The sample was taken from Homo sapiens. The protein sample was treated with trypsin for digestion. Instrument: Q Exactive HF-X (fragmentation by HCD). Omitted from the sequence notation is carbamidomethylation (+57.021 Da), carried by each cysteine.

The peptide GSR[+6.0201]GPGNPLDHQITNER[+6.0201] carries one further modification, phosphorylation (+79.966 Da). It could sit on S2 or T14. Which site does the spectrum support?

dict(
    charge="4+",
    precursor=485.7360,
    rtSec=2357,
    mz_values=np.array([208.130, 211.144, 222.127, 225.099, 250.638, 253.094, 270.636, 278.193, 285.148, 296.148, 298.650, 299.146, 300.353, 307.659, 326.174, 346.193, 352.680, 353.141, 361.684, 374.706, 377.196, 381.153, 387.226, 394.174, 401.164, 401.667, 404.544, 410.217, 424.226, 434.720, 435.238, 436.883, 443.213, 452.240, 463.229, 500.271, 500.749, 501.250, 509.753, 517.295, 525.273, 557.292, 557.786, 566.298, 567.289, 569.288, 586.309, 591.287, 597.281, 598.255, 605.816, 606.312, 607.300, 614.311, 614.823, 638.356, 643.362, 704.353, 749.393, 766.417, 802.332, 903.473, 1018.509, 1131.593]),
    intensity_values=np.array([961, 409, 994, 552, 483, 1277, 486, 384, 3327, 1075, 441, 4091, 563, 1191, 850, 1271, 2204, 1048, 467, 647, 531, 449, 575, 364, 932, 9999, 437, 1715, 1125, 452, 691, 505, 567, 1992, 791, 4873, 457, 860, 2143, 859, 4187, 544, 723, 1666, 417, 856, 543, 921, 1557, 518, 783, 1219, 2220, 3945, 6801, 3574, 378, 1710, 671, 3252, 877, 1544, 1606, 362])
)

S2 bears the modification, and the peptide is GS[+79.9663]R[+6.0201]GPGNPLDHQITNER[+6.0201]. The observation of y4 at 525.273, y10^2+ at 614.823 and y5 at 638.356 is consistent with S2 and inconsistent with T14.

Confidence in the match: almost certain
Marked peaks: {"211.14": "internal-PL", "222.13": "b5-H3PO4^2+", "225.10": "internal-DH-CO", "250.64": "b6-H3PO4^2+", "253.09": "internal-DH", "307.66": "b7-H3PO4^2+", "326.17": "internal-PLD", "346.19": "b4-H3PO4", "374.71": "y6-H2O^2+", "381.15": "internal-DHQ", "410.22": "y10^3+", "424.23": "y3", "452.24": "y7^2+", "463.23": "internal-PLDH", "500.27": "b6-H3PO4", "500.75": "y8-H2O^2+", "501.25": "y8-NH3^2+", "509.75": "y8^2+", "525.27": "y4", "557.29": "y9-H2O^2+", "557.79": "y9-NH3^2+", "566.30": "y9^2+", "591.29": "internal-PLDHQ", "605.82": "y10-H2O^2+", "606.31": "y10-NH3^2+", "614.31": "b7-H3PO4", "614.82": "y10^2+", "638.36": "y5", "749.39": "y6-NH3", "766.42": "y6", "903.47": "y7", "1018.51": "y8", "1131.59": "y9"}